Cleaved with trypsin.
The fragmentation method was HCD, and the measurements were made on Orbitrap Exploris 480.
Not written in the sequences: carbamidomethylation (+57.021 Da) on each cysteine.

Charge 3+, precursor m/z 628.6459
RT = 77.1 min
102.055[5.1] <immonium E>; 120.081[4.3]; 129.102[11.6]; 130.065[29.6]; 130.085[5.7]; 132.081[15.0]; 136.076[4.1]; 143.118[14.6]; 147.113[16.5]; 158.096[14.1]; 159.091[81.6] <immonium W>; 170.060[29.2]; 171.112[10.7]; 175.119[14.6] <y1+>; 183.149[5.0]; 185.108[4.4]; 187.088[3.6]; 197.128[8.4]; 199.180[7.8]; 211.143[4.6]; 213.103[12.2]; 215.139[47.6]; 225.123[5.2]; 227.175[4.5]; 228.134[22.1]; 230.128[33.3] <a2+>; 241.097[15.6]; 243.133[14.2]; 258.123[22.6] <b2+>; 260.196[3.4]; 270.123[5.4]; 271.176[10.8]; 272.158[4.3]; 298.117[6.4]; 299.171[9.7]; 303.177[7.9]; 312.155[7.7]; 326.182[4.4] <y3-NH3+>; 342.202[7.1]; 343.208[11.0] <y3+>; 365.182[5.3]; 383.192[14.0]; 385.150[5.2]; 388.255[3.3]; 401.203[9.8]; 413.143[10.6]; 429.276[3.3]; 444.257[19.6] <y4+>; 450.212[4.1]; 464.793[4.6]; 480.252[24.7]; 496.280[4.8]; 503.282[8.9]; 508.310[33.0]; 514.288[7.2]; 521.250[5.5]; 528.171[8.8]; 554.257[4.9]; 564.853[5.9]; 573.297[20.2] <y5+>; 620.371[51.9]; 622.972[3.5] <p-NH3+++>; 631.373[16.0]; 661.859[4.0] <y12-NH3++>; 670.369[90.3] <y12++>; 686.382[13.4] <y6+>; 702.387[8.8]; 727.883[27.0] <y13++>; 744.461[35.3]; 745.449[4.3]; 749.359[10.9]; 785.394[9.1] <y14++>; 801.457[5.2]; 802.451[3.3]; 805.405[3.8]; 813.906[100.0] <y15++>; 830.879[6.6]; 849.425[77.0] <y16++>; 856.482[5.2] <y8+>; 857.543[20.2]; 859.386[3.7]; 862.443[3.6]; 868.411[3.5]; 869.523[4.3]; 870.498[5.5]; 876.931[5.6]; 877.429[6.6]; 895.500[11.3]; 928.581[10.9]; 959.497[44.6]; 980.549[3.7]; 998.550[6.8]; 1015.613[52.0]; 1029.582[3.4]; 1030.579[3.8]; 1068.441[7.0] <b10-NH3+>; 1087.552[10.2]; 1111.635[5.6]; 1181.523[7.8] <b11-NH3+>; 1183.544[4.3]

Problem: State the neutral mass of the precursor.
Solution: 1882.916 Da, i.e. (m/z − 1.00728) × 3.

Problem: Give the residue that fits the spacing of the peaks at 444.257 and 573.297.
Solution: A residue mass of 129.043, that of glutamate (E), matches the observed gap of 129.040.

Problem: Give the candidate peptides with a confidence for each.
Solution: WAGDDPTREGLLETPAR
ID confidence: 0.99
Likely also present: AVGAPIEVAGM[Oxidation]AR [z=2] - 171.112 = b2+ | 228.134 = b3+ | 299.171 = b4+ | 450.212 = y4+ | 521.250 = y5+ | 749.359 = y7+ | 862.443 = y8+ | 959.497 = y9+ | 1087.552 = y11+